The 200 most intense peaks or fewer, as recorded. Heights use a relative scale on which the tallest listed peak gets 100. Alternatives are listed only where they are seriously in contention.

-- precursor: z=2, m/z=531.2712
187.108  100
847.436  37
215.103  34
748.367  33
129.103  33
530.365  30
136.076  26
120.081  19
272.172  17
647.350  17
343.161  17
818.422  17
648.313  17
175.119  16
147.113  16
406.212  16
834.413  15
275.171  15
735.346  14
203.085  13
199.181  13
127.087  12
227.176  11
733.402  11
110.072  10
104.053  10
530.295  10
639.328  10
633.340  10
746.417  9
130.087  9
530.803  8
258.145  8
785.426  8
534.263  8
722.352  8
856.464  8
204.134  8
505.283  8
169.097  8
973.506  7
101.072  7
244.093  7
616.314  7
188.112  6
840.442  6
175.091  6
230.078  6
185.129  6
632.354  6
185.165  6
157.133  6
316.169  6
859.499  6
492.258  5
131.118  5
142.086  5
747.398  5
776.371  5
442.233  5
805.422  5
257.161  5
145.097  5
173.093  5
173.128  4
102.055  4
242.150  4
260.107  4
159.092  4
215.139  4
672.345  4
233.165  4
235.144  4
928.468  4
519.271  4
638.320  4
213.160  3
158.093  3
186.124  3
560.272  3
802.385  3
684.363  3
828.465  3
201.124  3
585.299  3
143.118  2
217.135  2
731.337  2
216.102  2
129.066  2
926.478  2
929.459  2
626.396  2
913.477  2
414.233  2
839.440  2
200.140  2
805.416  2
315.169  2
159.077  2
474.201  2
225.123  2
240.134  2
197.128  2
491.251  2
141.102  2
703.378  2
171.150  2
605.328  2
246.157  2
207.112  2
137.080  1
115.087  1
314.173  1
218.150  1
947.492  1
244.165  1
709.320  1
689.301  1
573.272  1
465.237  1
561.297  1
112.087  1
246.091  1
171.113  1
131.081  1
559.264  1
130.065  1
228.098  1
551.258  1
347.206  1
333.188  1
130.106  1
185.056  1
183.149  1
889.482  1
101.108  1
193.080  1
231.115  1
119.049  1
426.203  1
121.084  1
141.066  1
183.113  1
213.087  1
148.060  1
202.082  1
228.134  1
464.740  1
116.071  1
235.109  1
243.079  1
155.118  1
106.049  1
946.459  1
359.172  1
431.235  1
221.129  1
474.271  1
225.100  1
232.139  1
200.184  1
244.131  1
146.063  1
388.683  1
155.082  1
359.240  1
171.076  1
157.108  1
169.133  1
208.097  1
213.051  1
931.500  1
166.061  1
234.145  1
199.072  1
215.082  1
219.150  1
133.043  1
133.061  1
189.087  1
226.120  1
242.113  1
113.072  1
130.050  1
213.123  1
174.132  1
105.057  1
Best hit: DVVDQVMQK
ID confidence: 90%
Modified residues: none
Intensity explained: 38%
Backbone bonds with an ion: 7 of 8
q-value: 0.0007
Protein: Uncharacterized protein (Tb09.211.3140, Q38DJ1)
Position in protein: 522-530
Precursor neutral mass: 1060.528 Da
Order taken from the database: D1-V2
Peak identities:
mz,ion
101.072,Imm-Q
101.108,Imm-K
104.053,Imm-M
105.057,Imm-M isotope
129.103,y(1)-H2O
130.087,y(1)-NH3
147.113,y(1)
187.108,a(2)
188.112,a(2) isotope
215.103,b(2)
257.161,y(2)-H2O
258.145,y(2)-NH3
275.171,y(2)
314.173,b(3)
343.161,internal VDQ
406.212,y(3)
442.233,internal VVDQ
474.201,internal DQVM
505.283,y(4)
616.314,y(5)-NH3
633.340,y(5)
638.320,b(6)-H2O
731.337,y(6)-NH3
748.367,y(6)
847.436,y(7)

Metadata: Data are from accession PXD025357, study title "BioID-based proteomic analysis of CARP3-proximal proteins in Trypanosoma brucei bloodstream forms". Derived from Trypanosoma brucei. Sample conditions: material: cells; time: bloodstream form. The protein sample was treated with trypsin for digestion. Instrument: Q Exactive. Processing: isotope clusters collapsed and converted to charge 1; other peaks left as measured.